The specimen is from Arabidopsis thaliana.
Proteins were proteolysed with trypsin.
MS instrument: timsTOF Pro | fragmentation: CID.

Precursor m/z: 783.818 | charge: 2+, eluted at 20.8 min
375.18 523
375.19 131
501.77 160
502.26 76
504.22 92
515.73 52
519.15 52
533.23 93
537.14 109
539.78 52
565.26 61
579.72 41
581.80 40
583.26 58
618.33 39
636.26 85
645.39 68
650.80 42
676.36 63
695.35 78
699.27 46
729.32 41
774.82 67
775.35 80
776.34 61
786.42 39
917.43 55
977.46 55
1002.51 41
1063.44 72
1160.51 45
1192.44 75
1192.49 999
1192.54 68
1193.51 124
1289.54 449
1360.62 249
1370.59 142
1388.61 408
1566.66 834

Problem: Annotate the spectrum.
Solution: 375.18 is y3; 504.22 is y4; 917.43 is y7; 537.14 is b4; 1063.44 is b8; 1192.49 is b9; 1289.54 is b10; 1388.61 is b11; 519.15 is b4-18; 636.26 is b10-18^2+; 1370.59 is b11-18; 1360.62 is a11; 774.82 is parent-18^2+

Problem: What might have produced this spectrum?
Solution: C[Carbamidomethyl]C[Carbamidomethyl]SELRQEEPVC[Carbamidomethyl]
Certainty: 98%

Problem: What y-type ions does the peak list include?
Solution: y3, y4 and y7.

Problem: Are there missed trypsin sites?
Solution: 1 missed, following R6.

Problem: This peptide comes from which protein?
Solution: 2S seed storage protein 2 (AT2S2, P15458), residues 102 to 113; the same sequence is also encoded elsewhere (other genes: 4).